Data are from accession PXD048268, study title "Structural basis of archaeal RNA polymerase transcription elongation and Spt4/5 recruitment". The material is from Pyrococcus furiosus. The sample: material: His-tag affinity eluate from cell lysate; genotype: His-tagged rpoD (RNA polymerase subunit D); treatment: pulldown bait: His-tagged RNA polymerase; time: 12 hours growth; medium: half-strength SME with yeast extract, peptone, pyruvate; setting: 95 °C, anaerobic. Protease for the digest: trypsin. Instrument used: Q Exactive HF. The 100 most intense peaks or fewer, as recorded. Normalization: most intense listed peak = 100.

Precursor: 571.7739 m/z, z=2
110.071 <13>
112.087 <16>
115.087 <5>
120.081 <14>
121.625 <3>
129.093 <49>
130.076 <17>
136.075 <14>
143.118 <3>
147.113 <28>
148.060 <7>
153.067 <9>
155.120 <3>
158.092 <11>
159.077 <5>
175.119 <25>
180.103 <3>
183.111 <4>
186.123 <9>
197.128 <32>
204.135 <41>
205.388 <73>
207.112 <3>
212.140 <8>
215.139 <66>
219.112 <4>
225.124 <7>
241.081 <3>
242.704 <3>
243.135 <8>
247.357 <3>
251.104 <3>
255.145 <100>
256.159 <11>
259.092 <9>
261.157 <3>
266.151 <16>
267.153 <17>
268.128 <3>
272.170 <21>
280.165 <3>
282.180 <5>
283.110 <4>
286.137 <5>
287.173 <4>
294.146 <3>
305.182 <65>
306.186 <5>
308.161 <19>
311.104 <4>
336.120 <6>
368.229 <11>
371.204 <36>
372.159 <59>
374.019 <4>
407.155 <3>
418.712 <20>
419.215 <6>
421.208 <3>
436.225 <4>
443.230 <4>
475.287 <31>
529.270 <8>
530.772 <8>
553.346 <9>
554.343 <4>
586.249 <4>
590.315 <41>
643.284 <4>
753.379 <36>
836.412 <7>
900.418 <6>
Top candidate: EIM(ox)YDGITGK (near certain, 99%)
Modified residues: oxidation on M3; Chemical formula: C49H79N11O18S; Theoretical neutral mass: 1141.5325 Da; Error: +0.6 ppm; Share of listed intensity explained: 39%; Backbone bonds with an ion: 7 of 9; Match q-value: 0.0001; Neutral mass: 1141.533 Da
Peaks accounted for: imm. Y at 136.075, y1 at 147.113, y2-18 at 186.123, y2 at 204.135, a2 at 215.139, b2-18 at 225.124, b2 at 243.135, y3-18 at 287.173, y3 at 305.182, y3 13C at 306.186, int. YDG at 336.120, b3-18 at 372.159, y5 at 475.287, y6 at 590.315, y7 at 753.379, y8-64 at 836.412, y8 at 900.418